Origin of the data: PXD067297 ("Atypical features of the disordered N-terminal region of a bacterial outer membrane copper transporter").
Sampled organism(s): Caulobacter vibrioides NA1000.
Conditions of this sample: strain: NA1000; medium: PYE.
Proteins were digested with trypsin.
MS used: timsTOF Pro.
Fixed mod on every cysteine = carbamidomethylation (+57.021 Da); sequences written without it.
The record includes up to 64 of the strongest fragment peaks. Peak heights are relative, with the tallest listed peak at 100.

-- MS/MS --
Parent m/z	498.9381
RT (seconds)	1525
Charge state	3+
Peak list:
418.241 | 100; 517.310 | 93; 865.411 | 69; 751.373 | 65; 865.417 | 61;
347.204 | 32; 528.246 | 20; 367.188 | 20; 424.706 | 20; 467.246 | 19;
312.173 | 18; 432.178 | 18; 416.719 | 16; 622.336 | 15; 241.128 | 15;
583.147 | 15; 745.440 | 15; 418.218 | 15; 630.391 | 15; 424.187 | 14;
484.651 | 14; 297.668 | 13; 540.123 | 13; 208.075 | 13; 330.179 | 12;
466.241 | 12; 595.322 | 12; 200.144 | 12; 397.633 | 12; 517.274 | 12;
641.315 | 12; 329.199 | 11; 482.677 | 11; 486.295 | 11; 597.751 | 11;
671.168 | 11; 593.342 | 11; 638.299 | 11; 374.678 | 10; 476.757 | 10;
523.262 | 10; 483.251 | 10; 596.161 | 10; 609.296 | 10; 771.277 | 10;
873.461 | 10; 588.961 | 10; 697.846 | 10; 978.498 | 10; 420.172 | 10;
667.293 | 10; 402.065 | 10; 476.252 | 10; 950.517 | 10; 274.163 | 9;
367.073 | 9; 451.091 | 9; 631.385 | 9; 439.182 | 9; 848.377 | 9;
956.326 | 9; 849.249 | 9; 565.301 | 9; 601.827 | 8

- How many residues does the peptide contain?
  14 residues.

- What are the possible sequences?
  1. LSHQGVENIVAATR [confident]

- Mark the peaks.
  418.241: y4
517.310: y5
751.373: b7
865.417: b8
347.204: y3
367.188: b7-H2O++
622.336: b6
630.391: y6
330.179: y3-NH3
466.241: b4
523.262: b5
978.498: b9

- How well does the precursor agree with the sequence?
  The calculated m/z comes out at 498.9390, for an error of -1.7 ppm.